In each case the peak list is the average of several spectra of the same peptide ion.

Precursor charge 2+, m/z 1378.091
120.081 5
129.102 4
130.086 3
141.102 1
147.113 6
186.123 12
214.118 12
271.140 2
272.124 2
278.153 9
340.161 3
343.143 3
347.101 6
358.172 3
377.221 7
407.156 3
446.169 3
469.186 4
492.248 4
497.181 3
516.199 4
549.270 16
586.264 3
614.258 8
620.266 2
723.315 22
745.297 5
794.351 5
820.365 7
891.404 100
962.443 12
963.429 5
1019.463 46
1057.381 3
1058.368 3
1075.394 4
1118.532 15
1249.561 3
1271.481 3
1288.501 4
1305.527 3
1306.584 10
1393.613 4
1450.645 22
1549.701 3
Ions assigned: y1 +K at 147.113, y2 +M at 278.153, y3 +V at 377.221, y4 +D at 492.248, y5 +G at 549.270, y6 +C(+71.04) at 723.315, y7 +A at 794.351, y8 +P at 891.404, y9 +A at 962.443, y10 +G at 1019.463, y11 +V at 1118.532, y12 +M at 1249.561, y13 +G at 1306.584, y14 +S at 1393.613, y15 +G at 1450.645, y16 +V at 1549.701, b2 +NV at 214.118, b3 +G at 271.140, b4 +S at 358.172, b6 +FD at 620.266, b12 at 1305.527, y1-H2O at 129.102, y1-NH3 at 130.086, b4-H2O at 340.161, b10-NH3 at 1075.394, b12-NH3 at 1288.501, a2 at 186.123, internal GDV at 272.124, internal PAC(+71.04) at 343.143, internal C(+71.04)GD at 347.101, internal GSFD at 407.156, internal C(+71.04)GDV at 446.169, internal PAC(+71.04)GDV at 614.258, imm F at 120.081
Hits:
1) NVGSFDNNDENVGSGMVGAPAC(+71.04)GDVMK (prob. 99%)
Modifications: propionamide on C22 | Calculated monoisotopic mass: 2754.1684 Da | Matched intensity: 90% | Bond coverage: 20 of 26 | Source protein: Iron-sulfur cluster assembly scaffold protein IscU (iscU, P0ACD4) | Order not fixed by the main ion series: N1-V2, F5-D6, N7-N11

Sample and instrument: The sample material stems from Escherichia coli. The fragments were produced by HCD.